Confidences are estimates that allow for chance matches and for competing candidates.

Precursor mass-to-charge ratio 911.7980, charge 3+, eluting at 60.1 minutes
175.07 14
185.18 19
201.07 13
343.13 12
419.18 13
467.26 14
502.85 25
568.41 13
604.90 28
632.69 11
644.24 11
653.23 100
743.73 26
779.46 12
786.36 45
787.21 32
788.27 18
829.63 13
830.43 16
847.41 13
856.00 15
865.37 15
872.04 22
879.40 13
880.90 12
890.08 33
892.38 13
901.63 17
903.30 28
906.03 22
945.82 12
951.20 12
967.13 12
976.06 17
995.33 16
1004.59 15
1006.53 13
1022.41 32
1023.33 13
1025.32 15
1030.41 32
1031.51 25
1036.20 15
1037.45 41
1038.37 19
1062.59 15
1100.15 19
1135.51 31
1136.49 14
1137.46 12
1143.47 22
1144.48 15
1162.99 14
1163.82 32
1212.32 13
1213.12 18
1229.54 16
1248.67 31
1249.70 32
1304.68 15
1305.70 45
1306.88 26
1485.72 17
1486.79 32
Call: unknown
Observed mass: 2732.372 Da

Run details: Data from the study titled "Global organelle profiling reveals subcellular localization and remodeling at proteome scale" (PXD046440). Species listed for the study: Homo sapiens and Human coronavirus OC43. Sample conditions: strain: HEK293; material: cells. Digestion of the proteins employed trypsin. Acquisition details: instrument Orbitrap Fusion Lumos, fragmentation HCD. Fragment m/z values are accurate only to about 0.5.